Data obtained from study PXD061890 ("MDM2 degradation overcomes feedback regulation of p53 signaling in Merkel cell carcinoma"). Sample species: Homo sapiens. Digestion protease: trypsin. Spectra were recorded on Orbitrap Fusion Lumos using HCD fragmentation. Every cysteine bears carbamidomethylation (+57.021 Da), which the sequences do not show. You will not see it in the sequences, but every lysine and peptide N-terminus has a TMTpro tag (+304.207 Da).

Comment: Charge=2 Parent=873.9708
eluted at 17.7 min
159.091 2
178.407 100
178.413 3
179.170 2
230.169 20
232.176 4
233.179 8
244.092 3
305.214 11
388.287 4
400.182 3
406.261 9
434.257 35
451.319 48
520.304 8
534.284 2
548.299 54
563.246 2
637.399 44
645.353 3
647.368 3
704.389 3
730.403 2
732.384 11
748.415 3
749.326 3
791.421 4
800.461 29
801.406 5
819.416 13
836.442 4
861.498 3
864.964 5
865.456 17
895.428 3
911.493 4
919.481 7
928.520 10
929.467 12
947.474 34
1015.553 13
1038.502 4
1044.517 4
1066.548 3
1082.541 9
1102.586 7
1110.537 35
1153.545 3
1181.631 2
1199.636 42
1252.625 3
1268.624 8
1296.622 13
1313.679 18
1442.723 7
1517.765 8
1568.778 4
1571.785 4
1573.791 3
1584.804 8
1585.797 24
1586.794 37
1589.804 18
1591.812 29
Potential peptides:
* ENPSSQYWK 99%
Mass error: +2.1 ppm | Bonds covered: 8 of 8 | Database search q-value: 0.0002 | Source protein: Geminin (GMNN, O75496) | Position in protein: 92-100 | Taxon: Homo sapiens | Residues the ladder does not order: none
Assigned peaks: y_1 = 451.319, y_2 = 637.399, y_3 = 800.461, y_4 = 928.520, y_5 = 1015.553, y_6 = 1102.586, y_7 = 1199.636, y_8 = 1313.679, b_1 = 434.257, b_2 = 548.299, b_3 = 645.353, b_4 = 732.384, b_5 = 819.416, b_6 = 947.474, b_7 = 1110.537, b_8 = 1296.622, y_4-NH3 = 911.493, y_7-H2O = 1181.631, b_5-H2O = 801.406, b_6-H2O = 929.467, a_1 = 406.261, a_2 = 520.304, a_4 = 704.389, a_5 = 791.421, a_6 = 919.481, a_7 = 1082.541, a_8 = 1268.624, parent-H2O^2 = 864.964, parent-NH3^2 = 865.456, internal PSSQ = 400.182, internal PSSQY = 563.246, internal PSSQYW = 749.326, immonium W = 159.091, intact tag = 305.214